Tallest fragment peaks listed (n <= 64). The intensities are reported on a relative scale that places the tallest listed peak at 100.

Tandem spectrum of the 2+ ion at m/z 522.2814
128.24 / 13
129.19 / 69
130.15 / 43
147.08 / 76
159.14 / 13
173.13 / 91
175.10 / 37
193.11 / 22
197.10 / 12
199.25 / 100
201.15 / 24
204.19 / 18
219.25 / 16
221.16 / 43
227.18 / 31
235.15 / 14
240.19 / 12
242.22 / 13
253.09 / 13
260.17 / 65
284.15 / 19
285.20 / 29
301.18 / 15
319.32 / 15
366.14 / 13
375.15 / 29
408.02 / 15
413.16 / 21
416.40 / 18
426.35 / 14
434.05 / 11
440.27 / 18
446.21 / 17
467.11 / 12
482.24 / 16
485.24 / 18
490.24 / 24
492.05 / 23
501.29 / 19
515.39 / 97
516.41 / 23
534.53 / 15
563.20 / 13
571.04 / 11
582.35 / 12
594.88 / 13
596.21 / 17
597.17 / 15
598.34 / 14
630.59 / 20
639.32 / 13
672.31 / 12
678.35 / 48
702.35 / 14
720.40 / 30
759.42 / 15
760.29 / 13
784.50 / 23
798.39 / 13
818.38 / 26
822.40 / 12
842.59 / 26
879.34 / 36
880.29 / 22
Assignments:
147.08 y1
260.17 y2
375.15 y3
446.21 y4
672.31 y6
759.42 y7
285.20 b2
485.24 b4
784.50 b7
129.19 y1-H2O
242.22 y2-H2O
467.11 b4-H2O
879.34 b8-H2O
880.29 b8-H2O 13C
Hits:
  HM[Oxidation]SLLADLK, very high, 99%
Modifications: oxidation on M2 | Error: +0.1 ppm | Matched intensity: 27% | Bonds covered: 7 of 8 | Protein: 3',5'-cyclic-AMP phosphodiesterase 4C (Pde4c, Q3UEI1) | Location: 505-513 | Order not fixed by the main ion series: H1-M2

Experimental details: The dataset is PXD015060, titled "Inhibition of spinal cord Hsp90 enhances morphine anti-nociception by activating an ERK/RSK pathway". Taxonomy: Mus musculus. Experimental condition: material: spinal cord lysate; extract: SDS-PAGE gel slice, in-gel trypsin digest. Measured on Orbitrap Fusion Lumos. Fragment tolerance: 0.5 m/z.